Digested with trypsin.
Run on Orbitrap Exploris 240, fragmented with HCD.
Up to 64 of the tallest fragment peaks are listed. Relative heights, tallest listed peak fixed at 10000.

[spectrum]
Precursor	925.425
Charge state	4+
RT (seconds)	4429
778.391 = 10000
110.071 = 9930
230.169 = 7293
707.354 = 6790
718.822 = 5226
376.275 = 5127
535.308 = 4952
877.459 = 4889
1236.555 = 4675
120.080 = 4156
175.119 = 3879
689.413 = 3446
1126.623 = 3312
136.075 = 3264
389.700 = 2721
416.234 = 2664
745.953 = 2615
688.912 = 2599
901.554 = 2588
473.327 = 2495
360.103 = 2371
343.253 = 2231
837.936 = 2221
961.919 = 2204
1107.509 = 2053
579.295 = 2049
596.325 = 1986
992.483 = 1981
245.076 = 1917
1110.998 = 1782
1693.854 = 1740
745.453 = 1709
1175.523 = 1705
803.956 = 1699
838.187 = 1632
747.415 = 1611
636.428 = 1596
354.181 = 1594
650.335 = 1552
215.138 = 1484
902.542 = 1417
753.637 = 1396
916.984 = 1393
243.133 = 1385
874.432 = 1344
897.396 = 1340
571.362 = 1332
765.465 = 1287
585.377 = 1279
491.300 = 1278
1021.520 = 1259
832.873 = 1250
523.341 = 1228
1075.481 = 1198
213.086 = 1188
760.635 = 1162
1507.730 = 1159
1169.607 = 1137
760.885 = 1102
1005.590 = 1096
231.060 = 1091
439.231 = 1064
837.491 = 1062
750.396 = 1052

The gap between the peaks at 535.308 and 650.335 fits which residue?
It works out to 115.027, which fits aspartate (D) (residue mass 115.027).

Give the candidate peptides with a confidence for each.
#1 [TMT6plex]-ADYQAVDDEIEANIEEIDANEEDIDDGFRR (confidence 0.99)

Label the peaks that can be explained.
imm(F) 120.080
imm(Y) 136.075
y1 175.119
EI-CO internal 215.138
cleaved tag 230.169
DD internal 231.060
EI internal 243.133
DE internal 245.076
DDE internal 360.103
b2 416.234
y4 535.308
b3 579.295
y5 650.335
b4 707.354
y12 2+ 718.822
a5 750.396
b5 778.391
y14 2+ 832.873
b6 877.459
y15 2+ 897.396
y16 2+ 961.919
b7 992.483
y18 2+ 1075.481
b8 1107.509
y19 2+ 1110.998
y20 2+ 1175.523
b9 1236.555

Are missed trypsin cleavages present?
It contains 1, located after R29.

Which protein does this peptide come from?
Calpain-2 catalytic subunit (Capn2, O08529), residues 507 to 536 (shared; other genes: 1).

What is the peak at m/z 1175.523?
m/z: 1175.523 | Ion: y20 2+ | Description: the last 20 residues (EANIEEIDANEEDIDDGFRR), charge 2+